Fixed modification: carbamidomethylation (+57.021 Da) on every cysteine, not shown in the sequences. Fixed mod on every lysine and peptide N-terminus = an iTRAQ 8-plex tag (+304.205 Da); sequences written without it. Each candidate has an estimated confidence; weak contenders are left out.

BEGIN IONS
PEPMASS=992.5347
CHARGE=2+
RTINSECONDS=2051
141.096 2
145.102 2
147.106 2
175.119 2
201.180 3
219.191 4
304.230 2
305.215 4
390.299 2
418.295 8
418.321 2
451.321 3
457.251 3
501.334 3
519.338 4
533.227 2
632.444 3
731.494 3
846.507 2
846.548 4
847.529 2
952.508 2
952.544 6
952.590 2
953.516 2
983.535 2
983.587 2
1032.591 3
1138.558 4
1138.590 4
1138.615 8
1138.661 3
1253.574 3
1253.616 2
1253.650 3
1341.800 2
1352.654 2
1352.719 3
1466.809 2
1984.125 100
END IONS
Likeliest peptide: LTLVDGEPVLGENPAR
Reliability: 99%
Other possibilities: none
Modifications: only the fixed ones
Calculated mass: 1983.0944 Da
Precursor mass error: -19.9 ppm
Measured neutral mass: 1983.055 Da
Order taken from the database: G6-E7, P8-L10, G11-E12, N13-A15
Fragment annotation:
175.119 y1
457.251 y4
952.508 y9
1138.590 y11
1253.616 y12
1352.654 y13
418.295 b1
519.338 b2
731.494 b4
1032.591 b7
1341.800 b10
501.334 b2-H2O
390.299 a1
983.535 p-H2O²⁺
305.215 cleaved tag

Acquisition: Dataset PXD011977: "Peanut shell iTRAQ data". The sample under study is from Arachis hypogaea. The sample: run type: fraction series; material: shell; extract: high-pH reversed-phase peptide fraction; itraq channels: mixed treatment conditions. Peptides were generated by digestion with trypsin. Spectra from TripleTOF 5600.